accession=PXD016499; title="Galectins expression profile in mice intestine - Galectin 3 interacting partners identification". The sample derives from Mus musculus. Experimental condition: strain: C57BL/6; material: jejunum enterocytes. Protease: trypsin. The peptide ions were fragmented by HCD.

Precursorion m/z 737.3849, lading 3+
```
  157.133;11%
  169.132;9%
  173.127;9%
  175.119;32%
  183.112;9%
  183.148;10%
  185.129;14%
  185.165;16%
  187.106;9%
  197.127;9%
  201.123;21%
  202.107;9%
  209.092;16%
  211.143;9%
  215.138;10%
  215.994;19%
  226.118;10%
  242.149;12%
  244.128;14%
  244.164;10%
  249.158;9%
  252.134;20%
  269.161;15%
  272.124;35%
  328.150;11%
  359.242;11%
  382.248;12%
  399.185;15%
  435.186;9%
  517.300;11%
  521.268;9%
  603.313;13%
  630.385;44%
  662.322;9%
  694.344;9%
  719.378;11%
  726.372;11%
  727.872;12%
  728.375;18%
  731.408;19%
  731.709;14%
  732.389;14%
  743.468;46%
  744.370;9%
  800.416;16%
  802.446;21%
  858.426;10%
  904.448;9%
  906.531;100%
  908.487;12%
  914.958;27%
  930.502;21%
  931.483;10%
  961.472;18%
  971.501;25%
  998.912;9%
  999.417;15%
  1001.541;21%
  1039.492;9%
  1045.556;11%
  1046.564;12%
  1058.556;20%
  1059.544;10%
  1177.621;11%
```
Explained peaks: 175.119 (y1 +R), 359.242 (y3 +LA), 603.313 (y5 +ED), 731.408 (y6 +K), 802.446 (y7 +A), 930.502 (y8 +Q), 1058.556 (y9 +Q), 800.416 (y14 2+), 914.958 (y16 2+ +ND), 971.501 (y17 2+ +L), 269.161 (b2 +[Delta:H(2)C(2)]-NK), 382.248 (b3 +L), 1039.492 (b9), 521.268 (y9-NH3 2+), 252.134 (b2-NH3), 183.112 (b3-NH3 2+), 731.709 (prec-NH3 3+)
Peptide: [Delta:H(2)C(2)]-NKLNDLEDALQQAKEDLAR
Match probability: 0.85
Competing matches: anything else (prob. 0.15)
Calculated mass: 2209.1339 Da
Share of listed intensity explained: 28%
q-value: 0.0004
Protein match: Keratin, type II cytoskeletal 1 (KRT1, P04264)
Position in protein: 442-460
Species: Homo sapiens
Precursor neutral mass: 2209.133 Da
Order not fixed by the main ion series: N1-K2, N4-D5, L6-A9, E15-D16, L17-A18